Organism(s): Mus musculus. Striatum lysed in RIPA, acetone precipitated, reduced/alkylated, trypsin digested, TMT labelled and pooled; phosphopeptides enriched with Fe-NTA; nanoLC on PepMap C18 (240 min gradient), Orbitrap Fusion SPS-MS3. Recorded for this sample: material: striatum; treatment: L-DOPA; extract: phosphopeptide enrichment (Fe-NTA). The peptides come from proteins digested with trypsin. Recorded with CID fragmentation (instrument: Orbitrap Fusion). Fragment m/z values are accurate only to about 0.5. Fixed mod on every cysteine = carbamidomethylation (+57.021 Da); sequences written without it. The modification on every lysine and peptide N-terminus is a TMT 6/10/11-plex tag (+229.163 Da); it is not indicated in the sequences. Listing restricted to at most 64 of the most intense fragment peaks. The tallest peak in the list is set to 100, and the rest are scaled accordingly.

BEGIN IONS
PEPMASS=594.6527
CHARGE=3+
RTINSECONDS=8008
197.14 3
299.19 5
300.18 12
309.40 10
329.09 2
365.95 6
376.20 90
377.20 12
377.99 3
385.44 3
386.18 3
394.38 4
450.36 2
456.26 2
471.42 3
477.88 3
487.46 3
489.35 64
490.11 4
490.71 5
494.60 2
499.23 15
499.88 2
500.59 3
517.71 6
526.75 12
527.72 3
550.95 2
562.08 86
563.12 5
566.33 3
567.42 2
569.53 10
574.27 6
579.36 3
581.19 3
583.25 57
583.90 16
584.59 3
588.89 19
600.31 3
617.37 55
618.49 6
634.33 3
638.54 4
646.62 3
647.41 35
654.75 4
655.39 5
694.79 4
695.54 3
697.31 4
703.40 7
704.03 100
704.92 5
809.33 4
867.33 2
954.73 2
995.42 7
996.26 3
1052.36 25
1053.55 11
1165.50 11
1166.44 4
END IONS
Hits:
- M[Oxidation]LEEDMEVAIK | 98%
PTMs: oxidation on M1
Molecular formula: C71[13C]8H134N14[15N]2O25S2
Precursor mass error: +0.3 ppm
Explained intensity: 46%
Cleavages seen: 5 of 10
Taxon: Mus musculus
Neutral mass: 1780.936 Da
Order not shown by the fragments: L2-E4, D5-E7, V8-A9
Peak assignments:
mz,ion
704.03,b10 2+
376.20,y1
562.08,b7 2+
489.35,y2
588.89,parent-H2O 3+
703.40,y10 2+
517.71,y7 2+
471.42,y2-H2O